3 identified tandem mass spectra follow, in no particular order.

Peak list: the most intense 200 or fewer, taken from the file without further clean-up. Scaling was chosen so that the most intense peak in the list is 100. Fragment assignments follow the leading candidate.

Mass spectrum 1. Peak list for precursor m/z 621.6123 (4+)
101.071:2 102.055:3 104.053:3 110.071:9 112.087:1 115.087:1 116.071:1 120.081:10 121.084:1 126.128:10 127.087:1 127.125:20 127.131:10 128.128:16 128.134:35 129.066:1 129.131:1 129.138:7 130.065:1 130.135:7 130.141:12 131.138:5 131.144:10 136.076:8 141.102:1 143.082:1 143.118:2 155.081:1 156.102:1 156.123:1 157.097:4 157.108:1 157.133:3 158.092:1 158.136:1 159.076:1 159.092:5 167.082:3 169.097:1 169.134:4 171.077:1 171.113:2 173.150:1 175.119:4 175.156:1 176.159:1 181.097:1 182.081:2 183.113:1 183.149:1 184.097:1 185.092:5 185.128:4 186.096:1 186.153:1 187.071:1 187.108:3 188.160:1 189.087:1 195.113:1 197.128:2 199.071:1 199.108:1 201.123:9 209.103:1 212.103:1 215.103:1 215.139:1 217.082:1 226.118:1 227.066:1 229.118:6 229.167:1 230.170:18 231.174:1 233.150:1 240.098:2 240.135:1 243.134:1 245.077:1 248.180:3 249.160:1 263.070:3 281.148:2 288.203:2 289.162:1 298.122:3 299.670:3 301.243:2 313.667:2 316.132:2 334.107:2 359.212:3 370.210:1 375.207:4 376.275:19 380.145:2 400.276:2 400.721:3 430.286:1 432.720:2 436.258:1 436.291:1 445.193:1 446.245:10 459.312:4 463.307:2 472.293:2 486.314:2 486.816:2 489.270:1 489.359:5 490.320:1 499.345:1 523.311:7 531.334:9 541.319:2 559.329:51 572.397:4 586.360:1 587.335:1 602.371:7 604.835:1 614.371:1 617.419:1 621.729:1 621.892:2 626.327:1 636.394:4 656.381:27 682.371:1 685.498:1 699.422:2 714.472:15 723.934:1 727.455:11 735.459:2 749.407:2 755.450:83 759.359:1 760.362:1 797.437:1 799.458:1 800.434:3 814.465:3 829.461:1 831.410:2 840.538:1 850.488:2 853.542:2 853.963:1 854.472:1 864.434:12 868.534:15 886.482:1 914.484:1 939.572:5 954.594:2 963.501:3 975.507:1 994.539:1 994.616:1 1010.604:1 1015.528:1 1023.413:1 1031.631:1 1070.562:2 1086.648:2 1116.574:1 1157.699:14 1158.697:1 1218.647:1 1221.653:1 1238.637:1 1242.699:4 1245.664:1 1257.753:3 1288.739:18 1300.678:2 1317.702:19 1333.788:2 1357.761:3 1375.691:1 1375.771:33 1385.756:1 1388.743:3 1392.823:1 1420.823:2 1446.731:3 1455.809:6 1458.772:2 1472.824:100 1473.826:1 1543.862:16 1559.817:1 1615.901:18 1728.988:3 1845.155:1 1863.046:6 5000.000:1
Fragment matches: 101.071 (Imm-Q); 102.055 (Imm-E); 104.053 (Imm-M); 112.087 (Imm-R-NH3); 115.087 (internal AA-CO); 126.128 (reporter ion); 127.125 (reporter ion); 127.131 (reporter ion); 128.128 (reporter ion); 128.134 (reporter ion); 129.131 (reporter ion); 129.138 (reporter ion); 130.135 (reporter ion); 130.141 (reporter ion); 131.138 (reporter ion); 131.144 (reporter ion); 141.102 (internal AP-CO); 143.082 (internal AA); 157.097 (internal PS-CO); 157.133 (internal IA-CO); 158.136 (internal IA-CO iso1); 159.092 (Imm-W); 167.082 (internal PS-H2O); 169.097 (internal AP); 169.134 (internal PV-CO); 183.113 (internal SL-H2O); 185.092 (internal PS); 185.128 (internal IA); 186.096 (internal PS iso1); 197.128 (internal PV); 201.123 (internal SL); 226.118 (internal PQ); 230.170 (tag ion); 231.174 (tag ion iso1); 240.135 (internal AAP); 298.122 (internal PSM-H2O); 316.132 (internal PSM); 359.212 (b(1)); 376.275 (y(1)); 446.245 (b(2)); 486.314 (y(6)^2); 486.816 (y(6)^2 iso1); 489.359 (y(2)); 531.334 (a(3)); 541.319 (b(3)-H2O); 559.329 (b(3)); 617.419 (y(3)); 656.381 (b(4)); 714.472 (y(4)); 727.455 (a(5)); 755.450 (b(5)); 759.359 (internal PSMWTR); 760.362 (internal PSMWTR iso1); 840.538 (a(6)); 853.542 (y(5)-NH3); 868.534 (b(6)); 939.572 (b(7)); 954.594 (y(6)-NH3); 1010.604 (b(8)); 1157.699 (y(7)); 1158.697 (y(7) iso1); 1288.739 (y(8)); 1357.761 (y(9)-H2O); 1375.771 (y(9)); 1455.809 (y(10)-NH3); 1472.824 (y(10)); 1473.826 (y(10) iso1); 1543.862 (y(11))
Leading candidate: (+229.16)-ESLPVIAAPSMWTRPQIK(+229.16) isolated at M+1 (99%)
Cleavages seen: 16 of 17

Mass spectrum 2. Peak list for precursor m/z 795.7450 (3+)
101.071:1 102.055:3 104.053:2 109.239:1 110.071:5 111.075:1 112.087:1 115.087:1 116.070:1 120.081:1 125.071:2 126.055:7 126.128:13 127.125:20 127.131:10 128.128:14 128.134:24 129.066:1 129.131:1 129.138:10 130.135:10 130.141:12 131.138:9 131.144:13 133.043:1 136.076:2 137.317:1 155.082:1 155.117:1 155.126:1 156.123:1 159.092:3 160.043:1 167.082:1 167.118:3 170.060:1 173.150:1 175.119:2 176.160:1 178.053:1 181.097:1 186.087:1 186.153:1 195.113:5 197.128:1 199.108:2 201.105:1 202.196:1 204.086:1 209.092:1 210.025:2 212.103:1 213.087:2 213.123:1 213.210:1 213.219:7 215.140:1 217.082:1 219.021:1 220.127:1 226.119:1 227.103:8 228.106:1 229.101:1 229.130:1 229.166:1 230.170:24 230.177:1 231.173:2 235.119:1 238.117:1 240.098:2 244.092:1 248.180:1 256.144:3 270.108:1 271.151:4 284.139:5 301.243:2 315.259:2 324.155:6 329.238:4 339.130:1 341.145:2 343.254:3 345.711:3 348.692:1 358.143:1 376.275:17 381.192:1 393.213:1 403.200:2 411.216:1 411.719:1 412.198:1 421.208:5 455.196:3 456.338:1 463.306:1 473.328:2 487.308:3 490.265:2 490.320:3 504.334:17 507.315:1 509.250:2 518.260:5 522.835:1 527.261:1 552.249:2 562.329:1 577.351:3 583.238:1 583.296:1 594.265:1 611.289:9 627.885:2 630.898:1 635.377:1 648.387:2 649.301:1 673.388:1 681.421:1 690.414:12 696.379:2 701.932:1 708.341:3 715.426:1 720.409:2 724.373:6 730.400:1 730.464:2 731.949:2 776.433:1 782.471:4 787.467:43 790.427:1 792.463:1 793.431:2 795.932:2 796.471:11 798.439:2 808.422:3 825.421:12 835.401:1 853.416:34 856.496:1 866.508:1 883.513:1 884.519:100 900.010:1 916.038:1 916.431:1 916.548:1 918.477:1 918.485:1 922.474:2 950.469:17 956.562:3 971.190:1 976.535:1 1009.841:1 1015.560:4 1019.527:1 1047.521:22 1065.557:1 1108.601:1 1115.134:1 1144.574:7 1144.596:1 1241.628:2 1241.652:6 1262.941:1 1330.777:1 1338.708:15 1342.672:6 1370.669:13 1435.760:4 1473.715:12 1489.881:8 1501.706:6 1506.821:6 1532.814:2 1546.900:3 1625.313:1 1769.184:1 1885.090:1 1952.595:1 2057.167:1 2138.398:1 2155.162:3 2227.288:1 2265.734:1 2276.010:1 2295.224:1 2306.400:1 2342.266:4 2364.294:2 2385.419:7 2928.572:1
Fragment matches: 101.071 (Imm-Q); 102.055 (Imm-E); 104.053 (Imm-M); 112.087 (Imm-R-NH3); 126.128 (reporter ion); 127.125 (reporter ion); 127.131 (reporter ion); 128.128 (reporter ion); 128.134 (reporter ion); 129.131 (reporter ion); 129.138 (reporter ion); 130.135 (reporter ion); 130.141 (reporter ion); 131.138 (reporter ion); 131.144 (reporter ion); 159.092 (Imm-W); 167.118 (internal PP-CO); 195.113 (internal PP); 199.108 (internal EP-CO); 201.105 (internal MP-CO); 209.092 (internal EP-H2O); 212.103 (internal PN); 227.103 (internal EP); 228.106 (internal EP iso1); 229.101 (internal MP); 230.170 (tag ion); 231.173 (tag ion iso1); 244.092 (internal NE); 256.144 (internal PW-CO); 271.151 (b(3)); 284.139 (internal PW); 324.155 (internal EPP); 341.145 (internal PNE); 345.711 (y(3)^2); 358.143 (internal PEM); 376.275 (y(1)); 381.192 (internal PPW); 412.198 (internal PWQ); 421.208 (internal EPPP); 455.196 (internal PPEM); 487.308 (y(2)-NH3); 504.334 (y(2)); 509.250 (internal PPWQ); 518.260 (internal PPPPE); 552.249 (internal PPPEM); 583.296 (a(6)); 594.265 (b(6)-NH3); 611.289 (b(6)); 649.301 (internal PPPPEM); 673.388 (y(3)-NH3); 690.414 (y(3)); 696.379 (a(7)); 724.373 (b(7)); 787.467 (y(4)); 825.421 (a(8)); 835.401 (b(8)-H2O); 853.416 (b(8)); 884.519 (y(5)); 922.474 (a(9)); 950.469 (b(9)); 1015.560 (y(6)); 1019.527 (a(10)); 1047.521 (b(10)); 1144.574 (b(11)); 1144.596 (y(7)); 1241.628 (b(12)); 1241.652 (y(8)); 1338.708 (y(9)); 1342.672 (a(13)); 1370.669 (b(13)); 1435.760 (y(10)); 1473.715 (a(14)); 1501.706 (b(14)); 1532.814 (y(11))
Leading candidate: GGRPNEIEPPPPEMPPWQK(+229.16) (99%)
Cleavages seen: 14 of 18

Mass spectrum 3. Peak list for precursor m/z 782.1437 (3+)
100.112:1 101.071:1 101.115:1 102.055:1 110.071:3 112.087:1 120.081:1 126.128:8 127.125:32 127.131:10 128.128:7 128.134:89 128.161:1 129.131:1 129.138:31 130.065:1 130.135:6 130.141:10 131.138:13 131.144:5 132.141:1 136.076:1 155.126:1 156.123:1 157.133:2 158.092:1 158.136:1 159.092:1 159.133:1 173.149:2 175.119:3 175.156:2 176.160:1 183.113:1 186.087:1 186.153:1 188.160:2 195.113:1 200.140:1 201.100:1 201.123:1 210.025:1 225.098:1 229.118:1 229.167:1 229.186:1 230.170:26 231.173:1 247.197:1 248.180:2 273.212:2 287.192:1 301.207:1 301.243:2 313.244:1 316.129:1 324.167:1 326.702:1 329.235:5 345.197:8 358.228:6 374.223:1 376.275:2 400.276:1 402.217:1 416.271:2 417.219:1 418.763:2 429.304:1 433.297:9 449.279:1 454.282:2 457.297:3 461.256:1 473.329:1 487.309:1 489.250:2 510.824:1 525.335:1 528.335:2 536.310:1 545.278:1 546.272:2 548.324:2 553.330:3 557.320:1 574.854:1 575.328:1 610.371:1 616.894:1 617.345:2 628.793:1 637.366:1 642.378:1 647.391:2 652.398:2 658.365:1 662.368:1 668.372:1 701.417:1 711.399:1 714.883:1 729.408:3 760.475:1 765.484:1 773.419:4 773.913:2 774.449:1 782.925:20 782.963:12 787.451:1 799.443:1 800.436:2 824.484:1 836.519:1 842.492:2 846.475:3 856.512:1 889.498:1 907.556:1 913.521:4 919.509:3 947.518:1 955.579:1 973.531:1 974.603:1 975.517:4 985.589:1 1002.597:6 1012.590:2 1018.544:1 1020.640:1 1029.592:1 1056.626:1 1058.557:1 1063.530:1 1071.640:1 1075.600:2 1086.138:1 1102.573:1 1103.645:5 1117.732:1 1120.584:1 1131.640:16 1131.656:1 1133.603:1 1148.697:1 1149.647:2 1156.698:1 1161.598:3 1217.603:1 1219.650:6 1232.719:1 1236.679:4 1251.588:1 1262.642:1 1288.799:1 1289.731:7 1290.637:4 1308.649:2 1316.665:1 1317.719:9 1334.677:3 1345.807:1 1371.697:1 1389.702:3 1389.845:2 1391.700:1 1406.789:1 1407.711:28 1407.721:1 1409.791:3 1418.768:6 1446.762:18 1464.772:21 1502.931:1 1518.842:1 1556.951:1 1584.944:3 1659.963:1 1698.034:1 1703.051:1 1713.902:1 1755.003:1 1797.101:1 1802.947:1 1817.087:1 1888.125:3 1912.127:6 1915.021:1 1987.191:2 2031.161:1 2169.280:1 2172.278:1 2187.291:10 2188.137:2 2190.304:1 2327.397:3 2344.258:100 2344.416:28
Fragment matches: 101.071 (Imm-Q); 126.128 (reporter ion); 127.125 (reporter ion); 127.131 (reporter ion); 128.128 (reporter ion); 128.134 (reporter ion); 129.131 (reporter ion); 129.138 (reporter ion); 130.135 (reporter ion); 130.141 (reporter ion); 131.138 (reporter ion); 131.144 (reporter ion); 132.141 (reporter ion iso1); 230.170 (tag ion); 231.173 (tag ion iso1); 358.228 (b(1)); 376.275 (y(1)); 416.271 (y(2)-NH3); 429.304 (a(2)); 433.297 (y(2)); 457.297 (b(2)); 528.335 (b(3)); 548.324 (y(3)); 642.378 (b(4)); 647.391 (y(4)); 701.417 (a(5)); 711.399 (b(5)-H2O); 729.408 (b(5)); 760.475 (y(5)); 824.484 (b(6)-H2O); 842.492 (b(6)); 955.579 (b(7)); 985.589 (y(15)-NH3^2); 1056.626 (b(8)); 1117.732 (y(6)); 1288.799 (y(8)); 1389.845 (y(9)); 1502.931 (y(10)); 1556.951 (a(11)); 1584.944 (b(11)); 1698.034 (b(12)); 1703.051 (y(12)); 1797.101 (b(13)); 1817.087 (y(13)); 1888.125 (y(14)); 1912.127 (b(14)); 1987.191 (y(15)); 2344.416 (p)
Leading candidate: (+229.16)-QVANSIITGNK(+229.16)IVN(+0.98)GK(+229.16) (90%)
Cleavages seen: 14 of 15

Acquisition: Sampled organism(s): Homo sapiens. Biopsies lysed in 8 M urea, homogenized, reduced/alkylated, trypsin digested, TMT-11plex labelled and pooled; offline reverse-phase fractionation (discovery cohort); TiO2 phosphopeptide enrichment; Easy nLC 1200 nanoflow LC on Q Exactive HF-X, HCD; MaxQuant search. Protein cleavage by trypsin. The data come from Q Exactive HF-X. Where isotope peaks gave a fragment's charge, it was converted to its singly charged m/z.